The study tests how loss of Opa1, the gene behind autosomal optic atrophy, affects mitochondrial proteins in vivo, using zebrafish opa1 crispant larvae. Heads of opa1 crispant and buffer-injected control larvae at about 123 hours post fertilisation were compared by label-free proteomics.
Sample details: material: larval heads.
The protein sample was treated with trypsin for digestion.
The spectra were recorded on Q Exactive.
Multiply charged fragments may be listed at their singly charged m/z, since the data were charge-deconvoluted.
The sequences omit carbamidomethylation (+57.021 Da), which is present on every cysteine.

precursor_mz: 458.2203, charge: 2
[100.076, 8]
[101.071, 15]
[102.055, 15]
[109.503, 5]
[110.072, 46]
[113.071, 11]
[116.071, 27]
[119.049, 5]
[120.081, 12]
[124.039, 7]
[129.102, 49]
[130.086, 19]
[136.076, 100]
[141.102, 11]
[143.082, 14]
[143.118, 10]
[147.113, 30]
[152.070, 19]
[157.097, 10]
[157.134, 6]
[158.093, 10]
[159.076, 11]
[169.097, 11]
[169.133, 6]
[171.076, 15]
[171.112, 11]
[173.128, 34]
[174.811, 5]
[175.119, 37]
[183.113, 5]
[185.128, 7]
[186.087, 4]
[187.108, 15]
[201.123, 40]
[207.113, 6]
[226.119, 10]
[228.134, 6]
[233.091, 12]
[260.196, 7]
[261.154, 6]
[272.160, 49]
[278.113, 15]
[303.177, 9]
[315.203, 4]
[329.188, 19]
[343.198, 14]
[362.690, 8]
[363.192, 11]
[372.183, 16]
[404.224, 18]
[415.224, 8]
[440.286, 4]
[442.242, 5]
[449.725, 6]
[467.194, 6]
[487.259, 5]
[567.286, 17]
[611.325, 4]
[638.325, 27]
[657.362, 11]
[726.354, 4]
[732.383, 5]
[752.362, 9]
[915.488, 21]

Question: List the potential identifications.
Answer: YNAYTQR (0.99)

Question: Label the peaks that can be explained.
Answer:
* 175.119 = y_1
* 303.177 = y_2
* 404.224 = y_3
* 567.286 = y_4
* 638.325 = y_5
* 752.362 = y_6
* 278.113 = b_2
* 158.093 = y_1-NH3
* 101.071 = Q immonium
* 136.076 = Y immonium

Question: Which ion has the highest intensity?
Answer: The ion Y immonium accounts for m/z 136.076: the immonium ion of tyrosine.

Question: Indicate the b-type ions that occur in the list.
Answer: b2.